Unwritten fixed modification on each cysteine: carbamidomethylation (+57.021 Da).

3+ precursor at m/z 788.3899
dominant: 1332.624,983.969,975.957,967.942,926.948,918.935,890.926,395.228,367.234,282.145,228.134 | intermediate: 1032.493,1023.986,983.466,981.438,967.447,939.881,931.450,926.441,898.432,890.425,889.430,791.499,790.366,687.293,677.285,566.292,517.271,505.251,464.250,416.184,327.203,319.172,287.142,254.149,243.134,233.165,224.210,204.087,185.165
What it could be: {"QAVINGPNVHPGASMVINEDGSR with an M+1 precursor": "probable"}
PTMs: none
Chemical formula: C98H160N32O34S
Monoisotopic mass: 2361.1495 Da
Share of listed intensity explained: 61%
Backbone bonds with an ion: 9 of 22
Precursor neutral mass: 2362.148 Da (M+1 peak)
What each peak is:
975.957 → y19 2+
918.935 → y18 2+
395.228 → b4-NH3
967.942 → y19-NH3 2+ isotope
890.926 → y17 2+ isotope
228.134 → int. IN
282.145 → b3-NH3
1332.624 → y13
566.292 → b6-NH3
967.447 → y19-NH3 2+
677.285 → y6
890.425 → y17 2+
416.184 → y4-H2O
1032.493 → y20 2+
1023.986 → y20-NH3 2+
790.366 → y7
889.430 → y8
327.203 → int. VIN
319.172 → y3

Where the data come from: The sample was obtained from Homo sapiens. Recorded for this sample: material: cells; strain: 143B.TK- and its rho0 derivative (mixed); method: SILAC labelling, Q Exactive; silac mix: rho0 cells versus parental 143B.TK- cells. The protease here was trypsin. Fragmented using HCD.